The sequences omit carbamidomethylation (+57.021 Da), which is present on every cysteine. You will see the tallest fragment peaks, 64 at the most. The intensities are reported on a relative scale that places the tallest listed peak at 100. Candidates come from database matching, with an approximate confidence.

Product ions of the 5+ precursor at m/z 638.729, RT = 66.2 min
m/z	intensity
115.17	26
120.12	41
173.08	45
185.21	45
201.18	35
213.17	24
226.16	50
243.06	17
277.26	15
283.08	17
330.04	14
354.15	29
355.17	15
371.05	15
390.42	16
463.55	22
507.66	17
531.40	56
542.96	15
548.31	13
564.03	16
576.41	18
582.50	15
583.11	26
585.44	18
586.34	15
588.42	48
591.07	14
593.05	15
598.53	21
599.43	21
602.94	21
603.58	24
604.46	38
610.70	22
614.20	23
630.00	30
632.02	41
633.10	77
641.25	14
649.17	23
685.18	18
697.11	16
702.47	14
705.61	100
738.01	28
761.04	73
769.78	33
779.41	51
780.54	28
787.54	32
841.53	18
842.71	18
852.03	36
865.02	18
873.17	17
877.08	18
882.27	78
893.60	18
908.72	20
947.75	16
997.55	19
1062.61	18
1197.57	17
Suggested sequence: AEELLREIDGAVMPQQFSNPANPEIHRK
Estimated confidence: 99%
Could also be: -
Modified residues: none | Chemical formula: C138H221N41O44S | Monoisotopic mass: 3188.6037 Da | Intensity explained: 32% | Cleavages seen: 11 of 27 | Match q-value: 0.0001 | Measured neutral mass: 3188.609 Da
What each peak is: y4++ at 277.26, y6 at 779.41, y6++ at 390.42, y7 at 893.60, y9++ at 531.40, y15++ at 882.27, y16++ at 947.75, b2 at 201.18, b3 at 330.04, b7 at 841.53, b10++ at 564.03, b11 at 1197.57, b12++ at 649.17, a2 at 173.08, y15+++ or y10++ at 588.42, y11++ or y16+++ at 632.02, Imm-F at 120.12, y6 13C at 780.54

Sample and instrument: organism=Methylorubrum extorquens PA1. The proteins were cleaved with trypsin. Fragmentation by HCD; spectra measured on Orbitrap Fusion. Low-resolution MS/MS; allow 0.5 m/z on fragment masses.